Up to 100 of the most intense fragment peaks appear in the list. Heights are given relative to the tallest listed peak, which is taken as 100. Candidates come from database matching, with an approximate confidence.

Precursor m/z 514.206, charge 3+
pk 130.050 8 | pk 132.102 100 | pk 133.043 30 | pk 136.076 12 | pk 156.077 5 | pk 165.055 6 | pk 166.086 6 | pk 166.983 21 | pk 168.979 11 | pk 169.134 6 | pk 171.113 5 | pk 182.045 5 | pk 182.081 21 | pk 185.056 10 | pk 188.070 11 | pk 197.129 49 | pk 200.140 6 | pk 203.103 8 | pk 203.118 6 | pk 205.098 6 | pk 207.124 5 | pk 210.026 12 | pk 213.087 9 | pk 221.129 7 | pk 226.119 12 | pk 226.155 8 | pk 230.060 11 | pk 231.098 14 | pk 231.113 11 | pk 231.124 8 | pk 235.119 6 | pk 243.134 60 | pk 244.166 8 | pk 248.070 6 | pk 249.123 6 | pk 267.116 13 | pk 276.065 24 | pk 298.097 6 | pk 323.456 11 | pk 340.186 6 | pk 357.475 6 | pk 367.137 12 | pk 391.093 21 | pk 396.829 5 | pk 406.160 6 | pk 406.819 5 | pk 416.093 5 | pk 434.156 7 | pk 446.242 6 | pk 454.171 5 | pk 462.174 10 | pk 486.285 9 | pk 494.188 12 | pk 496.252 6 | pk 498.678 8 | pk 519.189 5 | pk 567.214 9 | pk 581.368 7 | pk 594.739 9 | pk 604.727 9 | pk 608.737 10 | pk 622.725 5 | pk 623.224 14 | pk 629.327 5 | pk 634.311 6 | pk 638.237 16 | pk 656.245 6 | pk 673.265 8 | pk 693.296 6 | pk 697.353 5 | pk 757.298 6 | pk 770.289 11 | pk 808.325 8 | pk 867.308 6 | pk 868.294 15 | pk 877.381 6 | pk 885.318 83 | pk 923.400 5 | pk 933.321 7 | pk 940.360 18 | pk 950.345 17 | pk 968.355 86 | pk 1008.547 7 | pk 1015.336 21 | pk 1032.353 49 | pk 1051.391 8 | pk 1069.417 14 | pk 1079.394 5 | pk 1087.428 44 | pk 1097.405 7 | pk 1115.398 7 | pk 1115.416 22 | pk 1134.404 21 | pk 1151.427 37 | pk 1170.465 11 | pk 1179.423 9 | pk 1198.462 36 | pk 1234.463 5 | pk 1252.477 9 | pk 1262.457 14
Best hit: C[Carbamidomethyl]DDKHNDM[Oxidation]FTEL, probability 0.99
Modifications: carbamidomethylation on C1 and oxidation on M8
Monoisotopic mass: 1539.5970 Da
Share of listed intensity explained: 44%
Backbone bonds with an ion: 9 of 11
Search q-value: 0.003
Source protein: Adenosine kinase (adk-1, Q93934)
Position in protein: 41-52
What each peak is:
m/z 132.102: y1
m/z 133.043: a1
m/z 243.134: y2-18
m/z 248.070: a2
m/z 276.065: b2
m/z 367.137: internal HND
m/z 391.093: b3
m/z 434.156: b7-18(2+)
m/z 519.189: b4
m/z 638.237: b5-18
m/z 656.245: b5
m/z 770.289: b6
m/z 867.308: b7-18
m/z 868.294: b7-17
m/z 885.318: b7
m/z 968.355: b8-64
m/z 1032.353: b8
m/z 1115.416: b9-64
m/z 1151.427: a9
m/z 1179.423: b9
m/z 1262.457: b10-18

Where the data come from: Sample: Caenorhabditis elegans. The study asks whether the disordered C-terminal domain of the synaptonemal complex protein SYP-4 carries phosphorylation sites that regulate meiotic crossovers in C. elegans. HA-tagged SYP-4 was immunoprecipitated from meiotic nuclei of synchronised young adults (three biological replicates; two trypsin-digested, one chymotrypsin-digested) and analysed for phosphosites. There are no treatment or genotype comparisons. Conditions of this sample: strain: syp-4::ha(ie29); gfp::cosa-1(meIs8); genotype: HA-tagged SYP-4, GFP-tagged COSA-1; material: meiotic nuclei from germline; time: young adult (48 hours after L1); medium: peptone-enriched nematode growth medium with E. coli OP50; treatment: bait: anti-HA antibody (SYP-4::HA); extract: anti-HA immunoprecipitation, in-gel digestion. The proteins had been digested by chymotrypsin.